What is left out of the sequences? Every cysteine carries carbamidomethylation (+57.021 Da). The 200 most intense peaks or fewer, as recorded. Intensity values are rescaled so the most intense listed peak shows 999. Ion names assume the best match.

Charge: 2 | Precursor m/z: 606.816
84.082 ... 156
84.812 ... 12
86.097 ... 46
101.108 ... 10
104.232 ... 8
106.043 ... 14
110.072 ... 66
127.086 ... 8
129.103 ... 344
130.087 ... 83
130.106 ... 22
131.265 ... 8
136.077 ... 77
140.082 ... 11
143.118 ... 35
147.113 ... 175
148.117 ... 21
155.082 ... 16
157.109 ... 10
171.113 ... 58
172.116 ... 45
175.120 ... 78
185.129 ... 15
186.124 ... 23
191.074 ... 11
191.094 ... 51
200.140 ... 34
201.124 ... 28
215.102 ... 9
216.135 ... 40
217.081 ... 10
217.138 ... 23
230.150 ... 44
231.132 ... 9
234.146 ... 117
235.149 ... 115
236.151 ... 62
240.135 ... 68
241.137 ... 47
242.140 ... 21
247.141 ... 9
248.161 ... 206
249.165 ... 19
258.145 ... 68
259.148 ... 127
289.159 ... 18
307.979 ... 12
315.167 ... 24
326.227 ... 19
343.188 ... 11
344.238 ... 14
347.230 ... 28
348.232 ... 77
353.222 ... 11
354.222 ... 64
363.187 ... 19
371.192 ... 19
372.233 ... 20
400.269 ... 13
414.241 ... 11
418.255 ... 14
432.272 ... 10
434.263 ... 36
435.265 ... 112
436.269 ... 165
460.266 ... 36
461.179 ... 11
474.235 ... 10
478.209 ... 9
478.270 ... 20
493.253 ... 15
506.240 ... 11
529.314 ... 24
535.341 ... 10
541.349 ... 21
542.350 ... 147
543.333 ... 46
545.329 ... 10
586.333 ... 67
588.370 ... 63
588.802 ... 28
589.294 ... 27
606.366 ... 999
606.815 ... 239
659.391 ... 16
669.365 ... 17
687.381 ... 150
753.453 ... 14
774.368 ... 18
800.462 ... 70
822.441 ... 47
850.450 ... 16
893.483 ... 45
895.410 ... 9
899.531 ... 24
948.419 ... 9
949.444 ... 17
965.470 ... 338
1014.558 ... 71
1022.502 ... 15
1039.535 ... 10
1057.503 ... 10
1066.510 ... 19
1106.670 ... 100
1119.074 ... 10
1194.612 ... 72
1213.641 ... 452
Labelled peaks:
ion	m/z
y1	147.113
y2	248.161
y3	363.187
b5	529.314
b6	586.333
b7	687.381
b8	850.450
b9	965.470
b10	1066.510
y1-H2O	129.103
y1-NH3	130.087
y2-H2O	230.150
y2-NH3	231.132
b7-H2O	669.365
b9-H2O(2+)	474.235
precursor(2+)	606.815
immonium K-NH3	84.082
immonium K	101.108
immonium Y	136.077
y1-H2O 13C	130.106
y1 13C	148.117
y2 13C	249.165
Peptide candidates:
- RVTATGTYDTK	99%
Molecular formula: C51H85N15O19
Theoretical neutral mass: 1211.6146 Da
Bond coverage: 6 of 10
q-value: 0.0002
Taxon: Streptomyces rimosus
Precursor neutral mass: 1211.617 Da
Order not shown by the fragments: R1-T5

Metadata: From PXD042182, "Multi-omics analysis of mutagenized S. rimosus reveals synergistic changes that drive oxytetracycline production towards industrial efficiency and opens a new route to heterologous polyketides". Taxon: Streptomyces rimosus subsp. rimosus. Recorded for this sample: material: cells. Enzymatic digestion was performed using trypsin. Run on Q Exactive HF. Where isotope peaks gave a fragment's charge, it was converted to its singly charged m/z.